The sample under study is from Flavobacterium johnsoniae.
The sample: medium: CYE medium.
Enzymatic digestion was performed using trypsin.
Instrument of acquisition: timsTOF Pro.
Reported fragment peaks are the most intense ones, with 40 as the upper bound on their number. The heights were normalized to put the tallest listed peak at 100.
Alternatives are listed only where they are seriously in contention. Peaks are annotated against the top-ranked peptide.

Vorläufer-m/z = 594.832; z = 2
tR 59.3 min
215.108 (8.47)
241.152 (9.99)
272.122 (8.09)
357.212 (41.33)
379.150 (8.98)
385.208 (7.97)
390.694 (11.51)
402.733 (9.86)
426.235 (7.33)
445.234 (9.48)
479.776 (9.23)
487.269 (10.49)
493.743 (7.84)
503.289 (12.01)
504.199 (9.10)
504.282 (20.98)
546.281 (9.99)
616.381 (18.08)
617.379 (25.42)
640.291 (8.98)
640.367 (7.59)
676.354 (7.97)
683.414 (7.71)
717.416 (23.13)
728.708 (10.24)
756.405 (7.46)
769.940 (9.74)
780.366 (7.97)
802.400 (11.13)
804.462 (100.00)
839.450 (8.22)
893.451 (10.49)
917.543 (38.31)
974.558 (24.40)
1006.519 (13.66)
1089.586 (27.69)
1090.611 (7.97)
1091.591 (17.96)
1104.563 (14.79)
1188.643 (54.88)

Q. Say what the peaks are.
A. {"503.289": "y4", "616.381": "y5 +I", "717.416": "y6 +T", "804.462": "y7 +S", "402.733": "y7²⁺", "917.543": "y8 +I", "974.558": "y9 +G", "1089.586": "y10 +N(deam)", "272.122": "b3 +VN(deam)G", "385.208": "b4 +I", "357.212": "a4"}

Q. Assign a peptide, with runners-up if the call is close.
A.
1. VN(deam)GISTILQSR	99%